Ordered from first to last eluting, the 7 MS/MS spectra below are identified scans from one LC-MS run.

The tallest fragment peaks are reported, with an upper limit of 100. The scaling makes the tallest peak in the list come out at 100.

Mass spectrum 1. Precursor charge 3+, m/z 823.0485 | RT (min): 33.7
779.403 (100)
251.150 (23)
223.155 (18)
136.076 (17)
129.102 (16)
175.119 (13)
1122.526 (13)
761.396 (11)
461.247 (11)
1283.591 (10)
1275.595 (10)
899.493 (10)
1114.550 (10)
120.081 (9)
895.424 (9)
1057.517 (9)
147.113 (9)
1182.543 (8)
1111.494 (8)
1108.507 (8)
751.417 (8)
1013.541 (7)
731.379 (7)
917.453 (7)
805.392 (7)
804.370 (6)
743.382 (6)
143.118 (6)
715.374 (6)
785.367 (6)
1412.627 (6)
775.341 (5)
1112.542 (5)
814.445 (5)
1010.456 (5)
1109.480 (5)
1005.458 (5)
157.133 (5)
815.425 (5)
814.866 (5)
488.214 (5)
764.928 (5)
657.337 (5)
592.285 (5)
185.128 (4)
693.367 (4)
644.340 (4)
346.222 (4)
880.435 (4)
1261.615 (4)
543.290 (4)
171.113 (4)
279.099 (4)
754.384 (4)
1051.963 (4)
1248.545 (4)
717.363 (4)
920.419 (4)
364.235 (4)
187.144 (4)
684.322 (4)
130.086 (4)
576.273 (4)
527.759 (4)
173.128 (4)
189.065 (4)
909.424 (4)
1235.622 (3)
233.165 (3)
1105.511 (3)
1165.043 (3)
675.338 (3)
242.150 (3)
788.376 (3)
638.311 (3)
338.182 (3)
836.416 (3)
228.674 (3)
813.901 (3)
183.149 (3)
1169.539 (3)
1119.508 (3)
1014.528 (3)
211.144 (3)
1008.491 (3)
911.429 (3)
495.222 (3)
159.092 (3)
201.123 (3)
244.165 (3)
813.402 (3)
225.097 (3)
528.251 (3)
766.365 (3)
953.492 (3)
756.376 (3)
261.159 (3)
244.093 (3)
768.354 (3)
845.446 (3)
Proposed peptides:
- HLIFDGAYHETATDGYVDGTAGR isolated at M+1 | firm
Matched intensity: 31%
Precursor neutral mass: 2466.124 Da (M+1 peak)
Assignments: 175.119 (y1); 461.247 (y5); 576.273 (y6); 675.338 (y7); 895.424 (y9); 1010.456 (y10); 1111.494 (y11); 1182.543 (y12); 1283.591 (y13); 1412.627 (y14); 775.341 (y15^2+); 1051.963 (y20^2+); 1108.507 (y21^2+); 1165.043 (y22^2+); 251.150 (b2); 364.235 (b3); 754.384 (b7); 917.453 (b8); 527.759 (b9^2+); 592.285 (b10^2+); 814.866 (b15^2+); 657.337 (y7-H2O); 346.222 (b3-H2O); 223.155 (a2); 244.093 (internal DGA); 120.081 (imm(F)); 136.076 (imm(Y))

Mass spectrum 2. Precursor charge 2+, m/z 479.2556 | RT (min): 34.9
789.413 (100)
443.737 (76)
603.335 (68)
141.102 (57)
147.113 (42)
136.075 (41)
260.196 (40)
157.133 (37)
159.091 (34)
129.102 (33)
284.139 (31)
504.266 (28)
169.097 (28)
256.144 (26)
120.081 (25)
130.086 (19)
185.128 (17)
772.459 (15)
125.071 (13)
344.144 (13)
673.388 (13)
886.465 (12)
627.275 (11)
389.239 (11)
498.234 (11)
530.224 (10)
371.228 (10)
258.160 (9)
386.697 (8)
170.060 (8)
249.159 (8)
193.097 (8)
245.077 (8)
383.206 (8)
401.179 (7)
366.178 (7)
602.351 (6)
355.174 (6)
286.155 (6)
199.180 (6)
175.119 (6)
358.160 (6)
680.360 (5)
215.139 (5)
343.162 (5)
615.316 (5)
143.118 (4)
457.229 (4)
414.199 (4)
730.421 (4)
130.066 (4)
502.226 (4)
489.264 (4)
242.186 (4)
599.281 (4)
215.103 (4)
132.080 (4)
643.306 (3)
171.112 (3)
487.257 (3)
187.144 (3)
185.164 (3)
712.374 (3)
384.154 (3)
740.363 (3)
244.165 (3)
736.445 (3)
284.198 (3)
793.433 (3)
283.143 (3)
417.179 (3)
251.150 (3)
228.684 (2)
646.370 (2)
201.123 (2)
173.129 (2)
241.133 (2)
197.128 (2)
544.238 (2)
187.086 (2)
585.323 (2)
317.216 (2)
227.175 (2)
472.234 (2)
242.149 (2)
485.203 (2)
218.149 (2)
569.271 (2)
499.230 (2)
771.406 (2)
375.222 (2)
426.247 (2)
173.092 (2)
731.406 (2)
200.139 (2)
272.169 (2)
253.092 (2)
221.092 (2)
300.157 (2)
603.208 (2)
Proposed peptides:
- APWVDELK | firm
Matched intensity: 68%
Precursor neutral mass: 956.497 Da
Assignments: 147.113 (y1); 260.196 (y2); 389.239 (y3); 504.266 (y4); 603.335 (y5); 789.413 (y6); 886.465 (y7); 443.737 (y7^2+); 169.097 (b2); 355.174 (b3); 569.271 (b5); 129.102 (y1-H2O); 130.086 (y1-NH3); 242.186 (y2-H2O); 371.228 (y3-H2O); 585.323 (y5-H2O); 771.406 (y6-H2O); 386.697 (y6-NH3^2+); 141.102 (a2); 215.103 (internal VD); 245.077 (internal DE); 256.144 (internal PW-CO); 258.160 (internal WV-CO); 284.139 (internal PW); 286.155 (internal WV); 344.144 (internal VDE); 358.160 (internal DEL); 383.206 (internal PWV); 401.179 (internal WVD); 457.229 (internal VDEL); 498.234 (internal PWVD); 530.224 (internal WVDE); 627.275 (internal PWVDE); 740.363 (internal PWVDEL); 159.091 (imm(W))

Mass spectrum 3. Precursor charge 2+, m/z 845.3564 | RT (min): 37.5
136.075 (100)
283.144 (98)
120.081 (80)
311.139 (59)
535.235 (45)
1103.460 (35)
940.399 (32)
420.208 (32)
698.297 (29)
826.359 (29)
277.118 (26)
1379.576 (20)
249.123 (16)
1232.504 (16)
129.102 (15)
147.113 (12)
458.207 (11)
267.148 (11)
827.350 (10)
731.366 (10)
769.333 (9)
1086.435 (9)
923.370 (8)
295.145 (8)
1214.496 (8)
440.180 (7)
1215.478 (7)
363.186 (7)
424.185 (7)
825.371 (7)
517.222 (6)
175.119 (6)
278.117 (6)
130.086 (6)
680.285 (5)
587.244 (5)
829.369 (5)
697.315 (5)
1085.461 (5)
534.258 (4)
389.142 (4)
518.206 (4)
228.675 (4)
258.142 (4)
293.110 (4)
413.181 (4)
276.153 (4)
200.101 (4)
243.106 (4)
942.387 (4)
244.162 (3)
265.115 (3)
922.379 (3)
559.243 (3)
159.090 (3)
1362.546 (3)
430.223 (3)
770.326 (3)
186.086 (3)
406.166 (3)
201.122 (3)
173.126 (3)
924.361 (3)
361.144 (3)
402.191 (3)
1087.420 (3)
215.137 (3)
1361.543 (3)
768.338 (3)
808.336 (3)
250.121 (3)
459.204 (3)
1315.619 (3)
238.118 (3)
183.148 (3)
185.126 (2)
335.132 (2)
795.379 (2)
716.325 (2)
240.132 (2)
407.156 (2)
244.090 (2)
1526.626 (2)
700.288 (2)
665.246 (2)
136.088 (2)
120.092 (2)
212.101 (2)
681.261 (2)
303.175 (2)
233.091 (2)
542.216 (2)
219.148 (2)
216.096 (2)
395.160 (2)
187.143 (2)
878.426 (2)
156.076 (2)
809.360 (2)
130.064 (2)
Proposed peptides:
- YFFEYNGAYN[+0.9840]GSEK | firm
Matched intensity: 82%
Precursor neutral mass: 1688.698 Da
Assignments: 147.113 (y1); 276.153 (y2); 363.186 (y3); 420.208 (y4); 535.235 (y5); 698.297 (y6); 769.333 (y7); 826.359 (y8); 940.399 (y9); 1103.460 (y10); 1232.504 (y11); 1379.576 (y12); 1526.626 (y13); 311.139 (b2); 458.207 (b3); 587.244 (b4); 129.102 (y1-H2O); 130.086 (y1-NH3); 258.142 (y2-H2O); 517.222 (y5-H2O); 518.206 (y5-NH3); 680.285 (y6-H2O); 808.336 (y8-H2O); 922.379 (y9-H2O); 923.370 (y9-NH3); 1085.461 (y10-H2O); 1086.435 (y10-NH3); 1214.496 (y11-H2O); 1215.478 (y11-NH3); 1362.546 (y12-NH3); 283.144 (a2); 243.106 (internal NGA); 249.123 (internal FE-CO); 267.148 (internal FF-CO); 277.118 (internal FE); 293.110 (internal EY); 295.145 (internal FF); 335.132 (internal YNG); 389.142 (internal EYN-H2O); 407.156 (internal EYN); 424.185 (internal FFE); 440.180 (internal FEY); 120.081 (imm(F)); 136.075 (imm(Y))

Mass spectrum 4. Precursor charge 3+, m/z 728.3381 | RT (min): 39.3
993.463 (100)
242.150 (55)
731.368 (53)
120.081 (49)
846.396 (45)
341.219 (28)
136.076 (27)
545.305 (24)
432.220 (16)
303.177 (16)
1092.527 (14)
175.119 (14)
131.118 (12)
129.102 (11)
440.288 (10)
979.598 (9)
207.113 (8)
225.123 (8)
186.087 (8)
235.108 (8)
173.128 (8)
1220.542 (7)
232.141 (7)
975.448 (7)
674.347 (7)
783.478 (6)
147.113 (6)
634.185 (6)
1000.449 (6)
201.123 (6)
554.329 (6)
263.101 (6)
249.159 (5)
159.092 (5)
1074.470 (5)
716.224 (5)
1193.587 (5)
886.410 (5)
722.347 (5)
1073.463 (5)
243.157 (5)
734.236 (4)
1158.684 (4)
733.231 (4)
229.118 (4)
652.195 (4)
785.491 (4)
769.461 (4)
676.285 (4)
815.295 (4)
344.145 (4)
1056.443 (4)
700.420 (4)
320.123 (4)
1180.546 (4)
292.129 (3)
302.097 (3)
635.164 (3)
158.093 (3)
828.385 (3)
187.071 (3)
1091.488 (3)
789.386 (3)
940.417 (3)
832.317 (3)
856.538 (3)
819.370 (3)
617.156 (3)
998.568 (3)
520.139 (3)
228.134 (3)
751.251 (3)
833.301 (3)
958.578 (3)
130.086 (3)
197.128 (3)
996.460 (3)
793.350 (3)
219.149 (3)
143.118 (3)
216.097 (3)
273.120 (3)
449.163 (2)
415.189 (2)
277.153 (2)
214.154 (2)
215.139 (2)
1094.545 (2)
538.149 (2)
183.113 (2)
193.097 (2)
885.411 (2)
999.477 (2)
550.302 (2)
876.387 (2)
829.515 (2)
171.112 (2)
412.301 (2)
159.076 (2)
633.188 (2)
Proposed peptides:
- LQVVNC[+47.9847]NGNTVFDGELEAGR | good
Matched intensity: 67%
Precursor neutral mass: 2181.992 Da
Assignments: 175.119 (y1); 232.141 (y2); 303.177 (y3); 432.220 (y4); 545.305 (y5); 674.347 (y6); 731.368 (y7); 846.396 (y8); 993.463 (y9); 1092.527 (y10); 1193.587 (y11); 242.150 (b2); 341.219 (b3); 440.288 (b4); 554.329 (b5); 819.370 (b7); 876.387 (b8); 1091.488 (b10); 158.093 (y1-NH3); 828.385 (y8-H2O); 975.448 (y9-H2O); 225.123 (b2-NH3); 1073.463 (b10-H2O); 214.154 (a2); 159.076 (internal GE-CO); 173.128 (internal TV-CO); 183.113 (internal TV-H2O); 187.071 (internal GE); 201.123 (internal TV); 216.097 (internal NT); 228.134 (internal QV); 235.108 (internal FD-CO); 263.101 (internal FD); 273.120 (internal GNT); 302.097 (internal DGE); 320.123 (internal FDG); 449.163 (internal FDGE); 120.081 (imm(F)); 1074.470 (b10-H2O 13C)

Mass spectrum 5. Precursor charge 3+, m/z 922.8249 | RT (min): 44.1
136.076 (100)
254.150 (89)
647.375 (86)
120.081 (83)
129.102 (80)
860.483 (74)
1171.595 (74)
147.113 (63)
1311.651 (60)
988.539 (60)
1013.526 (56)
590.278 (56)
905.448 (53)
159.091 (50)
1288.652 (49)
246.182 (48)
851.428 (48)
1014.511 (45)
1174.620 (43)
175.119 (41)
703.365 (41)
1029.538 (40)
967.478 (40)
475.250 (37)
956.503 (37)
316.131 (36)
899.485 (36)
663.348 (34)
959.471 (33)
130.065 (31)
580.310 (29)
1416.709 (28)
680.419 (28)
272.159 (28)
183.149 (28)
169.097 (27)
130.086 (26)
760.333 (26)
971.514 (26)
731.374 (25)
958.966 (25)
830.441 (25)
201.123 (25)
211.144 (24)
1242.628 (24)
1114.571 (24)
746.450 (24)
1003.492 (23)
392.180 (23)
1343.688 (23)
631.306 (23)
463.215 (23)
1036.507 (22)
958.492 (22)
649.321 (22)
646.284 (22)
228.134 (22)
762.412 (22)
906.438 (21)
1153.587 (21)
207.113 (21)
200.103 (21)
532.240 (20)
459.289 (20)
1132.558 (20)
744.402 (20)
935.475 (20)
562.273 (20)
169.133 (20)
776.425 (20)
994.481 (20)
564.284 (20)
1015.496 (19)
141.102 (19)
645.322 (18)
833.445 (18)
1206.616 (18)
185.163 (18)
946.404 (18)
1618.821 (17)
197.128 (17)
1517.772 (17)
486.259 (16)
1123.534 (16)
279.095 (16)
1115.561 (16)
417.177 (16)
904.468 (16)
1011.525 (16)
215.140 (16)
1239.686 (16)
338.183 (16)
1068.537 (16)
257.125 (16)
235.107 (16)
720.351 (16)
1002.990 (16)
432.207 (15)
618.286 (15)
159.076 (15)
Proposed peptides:
- STKDWLVQAPILATAGTGGPVIN[+0.9840]GGDVK | firm
Matched intensity: 33%
Precursor neutral mass: 2765.453 Da
Assignments: 147.113 (y1); 246.182 (y2); 475.250 (y5); 590.278 (y6); 703.365 (y7); 899.485 (y9); 956.503 (y10); 1013.526 (y11); 1114.571 (y12); 1171.595 (y13); 1242.628 (y14); 1343.688 (y15); 432.207 (b4); 618.286 (b5); 731.374 (b6); 830.441 (b7); 958.492 (b8); 1029.538 (b9); 1239.686 (b11); 129.102 (y1-H2O); 130.086 (y1-NH3); 1153.587 (y13-H2O); 663.348 (y15-H2O^2+); 1011.525 (b9-H2O); 254.150 (internal GPV); 159.091 (imm(W))

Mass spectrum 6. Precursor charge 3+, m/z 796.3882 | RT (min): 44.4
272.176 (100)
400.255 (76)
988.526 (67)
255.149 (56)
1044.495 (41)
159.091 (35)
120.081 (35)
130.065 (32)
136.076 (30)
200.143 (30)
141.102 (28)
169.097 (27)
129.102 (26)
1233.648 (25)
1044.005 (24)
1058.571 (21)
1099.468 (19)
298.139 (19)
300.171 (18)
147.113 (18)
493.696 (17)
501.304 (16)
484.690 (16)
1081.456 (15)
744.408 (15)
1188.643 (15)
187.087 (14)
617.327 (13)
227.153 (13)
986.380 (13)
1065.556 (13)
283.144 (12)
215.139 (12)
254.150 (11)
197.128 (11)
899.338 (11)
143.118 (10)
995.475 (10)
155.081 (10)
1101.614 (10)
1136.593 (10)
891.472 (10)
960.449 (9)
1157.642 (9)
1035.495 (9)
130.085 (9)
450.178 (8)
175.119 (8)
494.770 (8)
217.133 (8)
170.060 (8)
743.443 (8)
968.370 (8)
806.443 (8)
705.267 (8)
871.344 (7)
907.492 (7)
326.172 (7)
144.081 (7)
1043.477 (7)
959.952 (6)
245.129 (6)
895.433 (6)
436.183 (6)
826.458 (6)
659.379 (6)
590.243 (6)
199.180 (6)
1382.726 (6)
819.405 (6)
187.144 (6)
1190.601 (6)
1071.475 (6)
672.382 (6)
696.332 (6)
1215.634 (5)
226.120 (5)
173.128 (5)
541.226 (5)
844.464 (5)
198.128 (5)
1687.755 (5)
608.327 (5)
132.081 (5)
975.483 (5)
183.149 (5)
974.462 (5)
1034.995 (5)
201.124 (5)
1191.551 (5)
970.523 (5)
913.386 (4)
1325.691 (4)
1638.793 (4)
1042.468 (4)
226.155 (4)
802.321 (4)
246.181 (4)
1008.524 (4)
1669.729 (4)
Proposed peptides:
- WLPAEYEDGHSLPFGWTPGVK isolated at M+1 | firm
Matched intensity: 53%
Precursor neutral mass: 2386.143 Da (M+1 peak)
Assignments: 147.113 (y1); 246.181 (y2); 400.255 (y4); 501.304 (y5); 744.408 (y7); 891.472 (y8); 988.526 (y9); 494.770 (y9^2+); 1101.614 (y10); 1188.643 (y11); 1325.691 (y12); 1382.726 (y13); 895.433 (y16^2+); 959.952 (y17^2+); 995.475 (y18^2+); 1044.005 (y19^2+); 696.332 (y19^3+); 300.171 (b2); 1042.468 (b18^2+); 129.102 (y1-H2O); 130.085 (y1-NH3); 970.523 (y9-H2O); 1034.995 (y19-H2O^2+); 1035.495 (y19-NH3^2+); 272.176 (a2); 141.102 (internal PA-CO); 155.081 (internal PG); 169.097 (internal PA); 173.128 (internal SL-CO); 201.124 (internal SL); 217.133 (internal PF-CO); 245.129 (internal PF); 254.150 (internal PGV); 298.139 (internal PAE); 590.243 (internal PAEYE); 120.081 (imm(F)); 136.076 (imm(Y)); 159.091 (imm(W)); 960.449 (y17^2+ 13C)

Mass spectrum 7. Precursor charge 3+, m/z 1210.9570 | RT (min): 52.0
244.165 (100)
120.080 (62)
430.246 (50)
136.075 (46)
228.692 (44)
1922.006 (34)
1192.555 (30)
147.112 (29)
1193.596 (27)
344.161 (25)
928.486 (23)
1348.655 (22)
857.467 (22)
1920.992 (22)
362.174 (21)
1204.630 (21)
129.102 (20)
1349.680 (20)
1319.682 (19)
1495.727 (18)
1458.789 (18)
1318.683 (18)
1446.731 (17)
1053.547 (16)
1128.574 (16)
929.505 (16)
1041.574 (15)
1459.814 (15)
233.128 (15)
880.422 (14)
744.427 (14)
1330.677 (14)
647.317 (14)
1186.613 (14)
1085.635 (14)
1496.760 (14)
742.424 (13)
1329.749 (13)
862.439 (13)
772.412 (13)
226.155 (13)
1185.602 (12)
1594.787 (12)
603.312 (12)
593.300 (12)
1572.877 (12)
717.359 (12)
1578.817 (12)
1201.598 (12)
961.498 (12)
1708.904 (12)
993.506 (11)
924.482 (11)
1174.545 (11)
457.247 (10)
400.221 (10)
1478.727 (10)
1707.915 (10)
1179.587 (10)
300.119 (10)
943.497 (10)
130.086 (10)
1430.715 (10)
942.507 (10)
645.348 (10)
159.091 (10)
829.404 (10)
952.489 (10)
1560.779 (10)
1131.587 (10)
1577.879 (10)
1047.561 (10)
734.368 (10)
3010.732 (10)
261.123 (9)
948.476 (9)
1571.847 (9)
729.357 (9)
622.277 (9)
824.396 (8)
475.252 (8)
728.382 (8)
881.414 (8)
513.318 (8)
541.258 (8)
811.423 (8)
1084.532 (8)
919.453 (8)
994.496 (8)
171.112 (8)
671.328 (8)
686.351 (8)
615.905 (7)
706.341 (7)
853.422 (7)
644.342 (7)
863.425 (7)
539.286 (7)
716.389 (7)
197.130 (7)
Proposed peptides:
- LGASALMQGLADGYFVLPYTIQNYLADQALWPK isolated at M+3 | firm
Matched intensity: 56%
Precursor neutral mass: 3629.849 Da (M+3 peak)
Assignments: 147.112 (y1); 244.165 (y2); 430.246 (y3); 742.424 (y6); 857.467 (y7); 928.486 (y8); 1041.574 (y9); 1204.630 (y10); 1318.683 (y11); 1446.731 (y12); 1920.992 (y16); 171.112 (b2); 400.221 (b5); 644.342 (b7); 772.412 (b8); 942.507 (b10); 1128.574 (b12); 1185.602 (b13); 1348.655 (b14); 1495.727 (b15); 1594.787 (b16); 129.102 (y1-H2O); 130.086 (y1-NH3); 226.155 (y2-H2O); 1186.613 (y10-H2O); 952.489 (y16-NH3^2+); 1131.587 (y19-H2O^2+); 811.423 (b9-H2O); 924.482 (b10-H2O); 1478.727 (b15-NH3); 233.128 (internal PY-CO); 261.123 (internal PY); 344.161 (internal PYT-H2O); 362.174 (internal PYT); 475.252 (internal LPYT); 603.312 (internal PYTIQ); 717.359 (internal PYTIQN); 120.080 (imm(F)); 136.075 (imm(Y)); 159.091 (imm(W)); 645.348 (b7 13C); 1319.682 (y11 13C); 1922.006 (y16 13C)

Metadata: The protein sample was treated with trypsin for digestion. Data were collected with HCD fragmentation on Q Exactive HF.